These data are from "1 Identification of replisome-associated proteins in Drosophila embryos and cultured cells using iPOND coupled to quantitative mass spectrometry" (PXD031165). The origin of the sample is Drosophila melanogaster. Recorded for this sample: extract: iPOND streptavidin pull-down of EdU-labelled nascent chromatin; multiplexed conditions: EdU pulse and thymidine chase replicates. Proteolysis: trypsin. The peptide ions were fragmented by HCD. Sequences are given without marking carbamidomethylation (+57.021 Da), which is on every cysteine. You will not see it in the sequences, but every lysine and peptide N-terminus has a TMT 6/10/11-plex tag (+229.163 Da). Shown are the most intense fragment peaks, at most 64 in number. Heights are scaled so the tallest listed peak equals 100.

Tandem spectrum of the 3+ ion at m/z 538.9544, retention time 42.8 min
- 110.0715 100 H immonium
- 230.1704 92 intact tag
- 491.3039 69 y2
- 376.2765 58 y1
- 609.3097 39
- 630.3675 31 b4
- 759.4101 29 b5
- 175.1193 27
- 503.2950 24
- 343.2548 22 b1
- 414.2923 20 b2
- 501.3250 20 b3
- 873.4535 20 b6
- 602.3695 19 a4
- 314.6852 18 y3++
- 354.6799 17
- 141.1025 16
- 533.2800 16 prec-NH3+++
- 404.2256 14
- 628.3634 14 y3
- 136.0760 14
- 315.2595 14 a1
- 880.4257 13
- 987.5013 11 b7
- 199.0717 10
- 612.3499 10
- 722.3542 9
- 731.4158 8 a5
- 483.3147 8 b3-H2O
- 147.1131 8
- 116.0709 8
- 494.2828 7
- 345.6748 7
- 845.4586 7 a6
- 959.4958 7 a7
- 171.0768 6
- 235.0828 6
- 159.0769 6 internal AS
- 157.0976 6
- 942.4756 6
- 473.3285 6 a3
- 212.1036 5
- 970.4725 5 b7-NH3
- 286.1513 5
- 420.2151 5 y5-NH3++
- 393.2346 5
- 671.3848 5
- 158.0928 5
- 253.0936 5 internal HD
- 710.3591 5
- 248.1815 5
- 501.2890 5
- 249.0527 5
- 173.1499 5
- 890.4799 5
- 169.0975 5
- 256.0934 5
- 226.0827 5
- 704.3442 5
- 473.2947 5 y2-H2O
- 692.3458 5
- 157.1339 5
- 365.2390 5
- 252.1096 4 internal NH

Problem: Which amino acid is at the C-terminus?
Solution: Residue: lysine (K).

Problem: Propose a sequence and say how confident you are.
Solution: IASEENNHDK
ID confidence: confident, 99%
Other contenders: none

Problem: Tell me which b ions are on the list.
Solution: b1, b2, b3, b4, b5, b6 and b7.